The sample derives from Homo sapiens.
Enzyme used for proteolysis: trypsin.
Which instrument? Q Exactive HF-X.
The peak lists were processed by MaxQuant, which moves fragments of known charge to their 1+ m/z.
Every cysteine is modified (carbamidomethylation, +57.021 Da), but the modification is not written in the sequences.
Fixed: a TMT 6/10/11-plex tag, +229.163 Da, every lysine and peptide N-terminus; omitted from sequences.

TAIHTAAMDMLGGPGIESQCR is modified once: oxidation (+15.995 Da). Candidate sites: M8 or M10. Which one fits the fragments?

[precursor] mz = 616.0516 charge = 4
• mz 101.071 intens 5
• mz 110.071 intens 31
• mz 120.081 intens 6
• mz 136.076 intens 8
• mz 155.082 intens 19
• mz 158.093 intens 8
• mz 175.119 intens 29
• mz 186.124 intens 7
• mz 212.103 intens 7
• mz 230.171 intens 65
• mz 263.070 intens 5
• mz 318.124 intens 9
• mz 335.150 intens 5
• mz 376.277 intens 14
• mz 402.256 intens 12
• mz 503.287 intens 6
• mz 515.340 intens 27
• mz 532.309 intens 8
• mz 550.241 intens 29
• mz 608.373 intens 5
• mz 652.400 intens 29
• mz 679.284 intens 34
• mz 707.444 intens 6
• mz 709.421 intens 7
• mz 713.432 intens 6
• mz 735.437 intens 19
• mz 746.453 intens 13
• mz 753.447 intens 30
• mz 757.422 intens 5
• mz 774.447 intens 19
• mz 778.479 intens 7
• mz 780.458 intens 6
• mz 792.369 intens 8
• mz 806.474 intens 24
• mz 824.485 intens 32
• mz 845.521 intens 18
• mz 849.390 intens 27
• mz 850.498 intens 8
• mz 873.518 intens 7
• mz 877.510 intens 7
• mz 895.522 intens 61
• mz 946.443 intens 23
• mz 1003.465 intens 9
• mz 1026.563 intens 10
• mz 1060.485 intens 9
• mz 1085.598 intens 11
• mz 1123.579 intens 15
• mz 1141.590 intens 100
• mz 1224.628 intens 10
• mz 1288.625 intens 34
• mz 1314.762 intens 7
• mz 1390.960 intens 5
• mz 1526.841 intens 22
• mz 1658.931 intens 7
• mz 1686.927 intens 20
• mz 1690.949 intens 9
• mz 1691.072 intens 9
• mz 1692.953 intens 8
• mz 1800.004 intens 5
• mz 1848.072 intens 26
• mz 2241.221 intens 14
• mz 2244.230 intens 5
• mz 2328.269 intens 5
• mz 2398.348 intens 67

Localized to M10: TAIHTAAMDM(ox)LGGPGIESQCR. The observation of b8+ at 1026.563 and b9+ at 1141.590 is consistent with M10 and inconsistent with M8.

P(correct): 0.99
Assignments: [(101.071, "immonium Q"), (110.071, "immonium H"), (155.082, "int(GP)"), (158.093, "y1-NH3+"), (175.119, "y1+"), (212.103, "int(GGP)"), (230.171, "cleaved tag"), (263.070, "int(DM(ox))"), (318.124, "y2-NH3+"), (335.150, "y2+"), (402.256, "b2+"), (515.340, "b3+"), (550.241, "y4+"), (652.400, "b4+"), (679.284, "y5+"), (735.437, "b5-H2O+"), (753.447, "b5+"), (792.369, "y6+"), (806.474, "b6-H2O+"), (824.485, "b6+"), (849.390, "y7+"), (877.510, "b7-H2O+"), (895.522, "b7+"), (946.443, "y8+"), (1003.465, "y9+"), (1026.563, "b8+"), (1060.485, "y10+"), (1123.579, "b9-H2O+"), (1141.590, "b9+"), (1224.628, "b10-CH4SO+"), (1288.625, "b10+")]